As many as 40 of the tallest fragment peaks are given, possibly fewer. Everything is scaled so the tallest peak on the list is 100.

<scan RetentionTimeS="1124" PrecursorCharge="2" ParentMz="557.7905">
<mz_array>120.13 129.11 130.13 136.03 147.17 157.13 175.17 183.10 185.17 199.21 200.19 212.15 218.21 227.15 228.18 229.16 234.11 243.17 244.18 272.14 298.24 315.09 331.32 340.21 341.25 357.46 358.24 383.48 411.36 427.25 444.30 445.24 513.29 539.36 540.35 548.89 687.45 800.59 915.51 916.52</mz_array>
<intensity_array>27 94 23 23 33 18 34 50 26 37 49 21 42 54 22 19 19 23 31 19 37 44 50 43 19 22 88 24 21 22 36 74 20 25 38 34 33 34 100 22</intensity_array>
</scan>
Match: AQDLEISPNK 99%
Calculated monoisotopic mass: 1113.5666 Da
Error: -0.1 ppm
Backbone bonds with an ion: 6 of 9
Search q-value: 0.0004
Protein match: Methionine--tRNA ligase (metG, P57210)
Residues: 63-72
Precursor neutral mass: 1113.566 Da
Stretches of unproven order: A1-Q2, E5-I6, P8-N9
Peak identities: {"129.11": "y1-H2O", "147.17": "y1", "183.10": "b2-NH3", "200.19": "b2", "243.17": "y2-H2O", "298.24": "b3-NH3", "315.09": "b3", "340.21": "y3-H2O", "358.24": "y3", "411.36": "b4-NH3", "427.25": "y4-H2O", "445.24": "y4", "513.29": "y9-H2O^2", "539.36": "b5-H2O", "548.89": "prec-H2O^2", "687.45": "y6", "800.59": "y7", "915.51": "y8", "916.52": "y8+i"}

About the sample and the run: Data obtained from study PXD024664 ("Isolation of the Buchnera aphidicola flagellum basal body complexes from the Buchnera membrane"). Sample organism: Buchnera aphidicola str. APS (Acyrthosiphon pisum). The sample: strain: APS (symbiont of Acyrthosiphon pisum); material: Buchnera cells isolated from pea aphids; host: Acyrthosiphon pisum line LSR1, 4th instar. The peptides result from digestion with trypsin. The mass spectrometer used for acquisition was Orbitrap Fusion. The fragment scans are low resolution (about ±0.5 m/z).